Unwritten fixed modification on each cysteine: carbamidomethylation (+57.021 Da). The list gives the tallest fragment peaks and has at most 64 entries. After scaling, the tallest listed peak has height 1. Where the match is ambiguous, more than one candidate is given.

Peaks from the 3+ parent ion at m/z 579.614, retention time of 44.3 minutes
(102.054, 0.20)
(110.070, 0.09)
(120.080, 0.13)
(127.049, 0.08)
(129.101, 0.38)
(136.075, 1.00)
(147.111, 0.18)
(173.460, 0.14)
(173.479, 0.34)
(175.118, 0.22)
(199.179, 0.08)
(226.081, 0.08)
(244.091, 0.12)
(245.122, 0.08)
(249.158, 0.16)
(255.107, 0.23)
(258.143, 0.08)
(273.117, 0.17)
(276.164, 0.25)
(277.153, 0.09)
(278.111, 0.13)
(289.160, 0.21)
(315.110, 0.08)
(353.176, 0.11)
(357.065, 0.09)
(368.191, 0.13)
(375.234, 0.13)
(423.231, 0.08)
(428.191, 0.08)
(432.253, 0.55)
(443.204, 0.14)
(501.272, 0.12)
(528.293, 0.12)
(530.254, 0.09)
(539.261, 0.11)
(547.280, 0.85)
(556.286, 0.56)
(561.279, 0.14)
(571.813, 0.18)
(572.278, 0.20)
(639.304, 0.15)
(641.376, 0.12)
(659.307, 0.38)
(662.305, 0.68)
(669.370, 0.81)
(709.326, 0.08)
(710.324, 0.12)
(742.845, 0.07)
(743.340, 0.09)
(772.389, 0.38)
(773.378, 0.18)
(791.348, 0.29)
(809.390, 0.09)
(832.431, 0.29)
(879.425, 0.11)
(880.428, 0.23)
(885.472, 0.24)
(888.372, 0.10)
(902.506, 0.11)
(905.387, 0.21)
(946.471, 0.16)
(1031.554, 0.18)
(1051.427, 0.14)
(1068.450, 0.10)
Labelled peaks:
102.054  Imm-E
136.075  Imm-Y
175.118  y1
226.081  internal NE-H2O
244.091  internal NE
249.158  internal IY-CO
258.143  internal GVT
276.164  y2
277.153  internal IY
278.111  internal YN
315.110  internal GPC
375.234  y3
428.191  internal GPCI
432.253  y4
443.204  b4
528.293  a5
530.254  y5-NH3
539.261  b5-NH3
547.280  y5
556.286  b5
639.304  y11-NH3 2+
641.376  a6
662.305  y6
669.370  b6
791.348  y7
832.431  b7
905.387  y8
946.471  b8
1051.427  y9-NH3
1068.450  y9
Match: KGPCIIYNEDN(deam)GVTR (prob. 99%)
Mods: deamidation on N11 | Molecular formula: C73H117N21O26S | Matched intensity: 59% | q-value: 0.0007

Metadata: This sample is of Labeo rohita origin. Experimental condition: material: intestine tissue; treatment: vehicle (PBS injection); time: 48 hours post infection. The digesting enzyme was trypsin. Mass spectrometer: Orbitrap Fusion. Fragmentation method: HCD.